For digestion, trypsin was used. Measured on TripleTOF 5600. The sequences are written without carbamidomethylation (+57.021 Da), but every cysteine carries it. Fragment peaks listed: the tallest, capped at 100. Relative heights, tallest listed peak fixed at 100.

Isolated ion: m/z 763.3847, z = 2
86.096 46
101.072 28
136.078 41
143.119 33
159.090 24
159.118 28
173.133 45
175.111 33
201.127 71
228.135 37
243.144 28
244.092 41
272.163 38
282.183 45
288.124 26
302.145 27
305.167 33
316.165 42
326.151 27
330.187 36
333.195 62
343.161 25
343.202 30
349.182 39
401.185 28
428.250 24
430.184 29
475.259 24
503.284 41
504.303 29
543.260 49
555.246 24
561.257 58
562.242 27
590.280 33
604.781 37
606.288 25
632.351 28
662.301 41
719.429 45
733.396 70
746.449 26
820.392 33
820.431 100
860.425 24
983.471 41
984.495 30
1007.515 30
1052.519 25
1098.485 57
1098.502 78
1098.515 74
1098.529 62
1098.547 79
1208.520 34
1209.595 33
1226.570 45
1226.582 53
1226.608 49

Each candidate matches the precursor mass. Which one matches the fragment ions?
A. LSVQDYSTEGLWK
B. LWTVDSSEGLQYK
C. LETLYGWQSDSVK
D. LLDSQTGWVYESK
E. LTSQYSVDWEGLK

The answer is LSVQDYSTEGLWK, option A.

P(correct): 0.99
Peak labels: 333.20 y2, 632.35 y5, 733.40 y6, 820.43 y7, 983.47 y8, 1098.52 y9, 1226.57 y10, 201.13 b2, 428.25 b4, 316.17 y2-NH3, 604.78 y10-H2O++, 282.18 b3-H2O, 173.13 a2, 288.12 internal TEG, 343.16 internal VQD, 86.10 imm. L/I, 101.07 imm. Q, 136.08 imm. Y, 159.09 imm. W